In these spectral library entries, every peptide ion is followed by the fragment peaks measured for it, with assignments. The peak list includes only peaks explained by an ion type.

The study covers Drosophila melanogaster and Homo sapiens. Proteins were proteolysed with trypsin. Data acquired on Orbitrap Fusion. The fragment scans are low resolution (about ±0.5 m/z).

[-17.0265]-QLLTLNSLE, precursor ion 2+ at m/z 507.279
754.28;57 "b7+ iso1"
753.22;112 "b7+"
736.28;105 "b7-NH3+"
735.30;90 "b7-H2O+"
648.22;73 "b6-H2O+"
552.29;40 "b5+"
534.18;228 "b5-H2O+"
462.13;44 "y4+"
440.15;101 "b4+ iso1"
439.17;432 "b4+"
421.15;581 "b4-H2O+"
348.12;72 "y3+"
338.17;152 "b3+"
310.17;88 "a3+"
261.01;157 "y2+"
225.13;91 "b2+"
197.03;296 "a2+"
147.97;999 "y1+"
Match confidence: 99%

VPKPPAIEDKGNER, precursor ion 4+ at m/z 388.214
1128.47;102 "y10+"
1031.42;98 "y9+"
960.38;71 "y8+"
848.22;77 "y7+ iso1"
847.32;157 "y7+"
718.26;111 "y6+"
613.43;999 "y11++"
604.35;116 "y5+ iso1"
603.25;232 "y5+"
564.82;592 "y10++"
516.39;120 "y9++"
480.84;163 "y8++"
476.19;112 "y4+ iso1"
475.21;397 "y4+"
459.26;92 "b13+++"
424.30;62 "y7++"
422.27;52 "b4+"
415.26;152 "y7-H2O++"
409.25;164 "y11+++"
360.09;298 "y6++"
304.18;72 "y2+"
302.25;68 "y5++"
175.12;274 "y1+"
169.15;365 "a2+"
157.09;70 "y1-H2O+"
Match confidence: 99%

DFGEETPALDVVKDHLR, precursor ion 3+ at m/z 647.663
1094.51;128 "y9+"
981.38;140 "y8+"
839.99;568 "y15++"
767.40;192 "y6+"
746.99;200 "y13++"
682.43;346 "y12++"
668.33;142 "y5+"
631.79;607 "y11++"
547.91;110 "y9++"
425.23;171 "y3+"
320.10;116 "b3+"
263.08;191 "b2+"
235.09;999 "a2+"
175.12;221 "y1+"
120.06;653 "imm(F)"
Match confidence: 99%

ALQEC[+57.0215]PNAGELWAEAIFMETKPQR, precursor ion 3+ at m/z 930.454
1221.45;48 "y10+ iso1"
1220.39;64 "y10+"
1174.68;272 "y20++"
1150.45;52 "y9+ iso1"
1149.44;67 "y9+"
1094.64;999 "y19++"
1046.17;97 "y18++"
1037.37;151 "y8+ iso1"
1036.34;207 "y8+"
989.09;104 "y17++"
953.58;200 "y16++"
924.94;64 "y15++"
890.26;47 "y7+ iso1"
889.31;120 "y7+"
860.50;50 "y14++"
803.94;60 "y13++"
783.45;85 "y20+++"
758.23;98 "y6+"
740.21;48 "y6-H2O+"
730.08;97 "y19+++"
630.20;51 "y5+ iso1"
629.21;106 "y5+"
602.20;67 "b5+"
584.21;43 "b5-H2O+"
528.24;53 "y4+"
518.74;51 "y8++"
443.14;47 "b4+ iso1"
442.13;171 "b4+"
400.17;282 "y3+"
313.09;169 "b3+"
185.11;148 "b2+"
159.07;77 "imm(W)"
Match confidence: 99%

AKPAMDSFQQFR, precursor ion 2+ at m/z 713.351
1226.37;234 "y10+"
1129.33;174 "y9+"
1058.39;271 "y8+"
928.26;178 "y7+ iso1"
927.29;297 "y7+"
812.31;290 "y6+"
794.36;223 "y6-H2O+"
704.37;415 "p-H2O++"
613.86;999 "y10++"
432.20;344 "y3-H2O+"
200.12;184 "b2+"
175.07;723 "y1+"
Match confidence: 99%